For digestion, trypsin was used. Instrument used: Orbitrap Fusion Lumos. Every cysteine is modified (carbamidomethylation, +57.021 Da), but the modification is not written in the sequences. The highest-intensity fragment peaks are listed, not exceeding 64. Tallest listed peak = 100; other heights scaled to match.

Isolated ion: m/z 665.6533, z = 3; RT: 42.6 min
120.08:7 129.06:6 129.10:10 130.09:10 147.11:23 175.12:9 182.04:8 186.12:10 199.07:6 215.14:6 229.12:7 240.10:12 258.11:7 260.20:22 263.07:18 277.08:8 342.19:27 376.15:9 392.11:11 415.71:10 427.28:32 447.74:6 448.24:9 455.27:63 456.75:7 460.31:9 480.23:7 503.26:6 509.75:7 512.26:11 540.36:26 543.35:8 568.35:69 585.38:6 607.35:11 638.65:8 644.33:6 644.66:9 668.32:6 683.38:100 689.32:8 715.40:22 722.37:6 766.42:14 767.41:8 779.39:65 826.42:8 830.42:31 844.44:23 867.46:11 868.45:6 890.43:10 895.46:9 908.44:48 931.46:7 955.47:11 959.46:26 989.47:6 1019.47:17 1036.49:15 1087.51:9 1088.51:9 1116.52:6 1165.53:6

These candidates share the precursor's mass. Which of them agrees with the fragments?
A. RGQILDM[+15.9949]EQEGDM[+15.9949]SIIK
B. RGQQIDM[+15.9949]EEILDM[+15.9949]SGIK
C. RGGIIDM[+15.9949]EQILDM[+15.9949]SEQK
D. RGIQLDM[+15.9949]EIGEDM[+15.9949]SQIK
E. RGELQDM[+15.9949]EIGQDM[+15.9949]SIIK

Choose A, RGQILDM[+15.9949]EQEGDM[+15.9949]SIIK. Counting the matched b and y ions gives 18 for A, 4 for B, 1 for C, 12 for D and 6 for E.

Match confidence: 99%
Assignments: 147.11: y1, 260.20: y2, 460.31: y4, 607.35: y5, 722.37: y6, 779.39: y7, 908.44: y8, 1036.49: y9, 1165.53: y10, 342.19: b3, 455.27: b4, 568.35: b5, 683.38: b6, 830.42: b7, 415.71: b7^2, 959.46: b8, 480.23: b8^2, 1087.51: b9, 129.10: y1-H2O, 130.09: y1-NH3, 543.35: y5-CH4SO, 715.40: y7-CH4SO, 844.44: y8-CH4SO, 890.43: y8-H2O, 1019.47: y9-NH3, 509.75: y9-H2O^2, 766.42: b7-CH4SO, 895.46: b8-CH4SO, 427.28: a4, 540.36: a5, 931.46: a8, 229.12: LD internal, 240.10: EQ-H2O internal, 258.11: EQ internal, 263.07: DM[+15.9949] internal, 277.08: M[+15.9949]E internal, 376.15: LDM[+15.9949] internal, 392.11: DM[+15.9949]E internal, 1088.51: b9 iso1